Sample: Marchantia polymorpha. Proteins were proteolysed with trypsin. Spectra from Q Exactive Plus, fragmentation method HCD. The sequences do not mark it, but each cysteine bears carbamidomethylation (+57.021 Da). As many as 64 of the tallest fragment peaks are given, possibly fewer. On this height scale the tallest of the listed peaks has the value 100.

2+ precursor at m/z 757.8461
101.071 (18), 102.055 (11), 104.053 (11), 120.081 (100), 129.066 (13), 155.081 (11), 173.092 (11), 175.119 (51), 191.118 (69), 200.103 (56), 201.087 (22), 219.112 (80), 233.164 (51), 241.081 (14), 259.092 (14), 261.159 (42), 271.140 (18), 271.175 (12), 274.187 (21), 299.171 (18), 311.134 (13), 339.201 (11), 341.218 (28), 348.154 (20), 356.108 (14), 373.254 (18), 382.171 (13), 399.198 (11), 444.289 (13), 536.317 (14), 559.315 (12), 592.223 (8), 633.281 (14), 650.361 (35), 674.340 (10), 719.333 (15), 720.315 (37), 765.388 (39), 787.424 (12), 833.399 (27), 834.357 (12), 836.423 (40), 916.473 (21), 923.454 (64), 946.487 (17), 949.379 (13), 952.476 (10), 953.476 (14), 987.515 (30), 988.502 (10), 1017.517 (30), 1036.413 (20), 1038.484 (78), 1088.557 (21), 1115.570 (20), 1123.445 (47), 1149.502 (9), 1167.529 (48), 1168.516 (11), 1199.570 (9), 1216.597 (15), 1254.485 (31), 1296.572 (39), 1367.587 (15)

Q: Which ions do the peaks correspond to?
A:
102.055  immonium E
120.081  immonium F
173.092  int AE-CO
175.119  y1
191.118  a2
201.087  int AE
219.112  b2
241.081  int EE-H2O
259.092  int EE
274.187  y2
348.154  b3
373.254  y3
536.317  y4
592.223  b5
650.361  y5
765.388  y6
836.423  y7
923.454  y8
1038.484  y9
1167.529  y10
1296.572  y11

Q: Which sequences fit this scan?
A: FAEEDSADNYVVR 0.90

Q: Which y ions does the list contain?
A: y1, y2, y3, y4, y5, y6, y7, y8, y9, y10 and y11.